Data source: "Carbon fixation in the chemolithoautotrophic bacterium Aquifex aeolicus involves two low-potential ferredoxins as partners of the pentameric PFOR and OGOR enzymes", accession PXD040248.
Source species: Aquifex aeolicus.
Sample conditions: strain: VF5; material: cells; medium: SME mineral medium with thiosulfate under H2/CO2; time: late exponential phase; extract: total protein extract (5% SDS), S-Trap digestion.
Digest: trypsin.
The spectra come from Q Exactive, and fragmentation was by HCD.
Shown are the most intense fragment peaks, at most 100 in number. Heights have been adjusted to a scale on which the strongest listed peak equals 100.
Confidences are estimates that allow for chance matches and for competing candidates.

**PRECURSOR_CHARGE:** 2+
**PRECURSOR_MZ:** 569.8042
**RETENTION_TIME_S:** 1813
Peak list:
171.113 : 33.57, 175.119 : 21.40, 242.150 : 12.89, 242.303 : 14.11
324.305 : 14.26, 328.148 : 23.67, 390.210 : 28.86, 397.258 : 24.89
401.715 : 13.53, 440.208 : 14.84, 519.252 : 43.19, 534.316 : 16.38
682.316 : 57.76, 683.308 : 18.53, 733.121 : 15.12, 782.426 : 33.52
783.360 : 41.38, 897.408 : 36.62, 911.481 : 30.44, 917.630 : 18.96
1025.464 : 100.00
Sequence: AGVETFHHLK - 99%
Calculated mass: 1137.5931 Da
Precursor mass error: +0.7 ppm
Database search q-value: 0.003
Organism: Aquifex aeolicus
Precursor neutral mass: 1137.594 Da
Order not fixed by the main ion series: A1-V3, T5-F6, L9-K10
Peak assignments:
- y3, 397.258
- y4, 534.316
- y6, 782.426
- y7, 911.481
- b8++, 440.208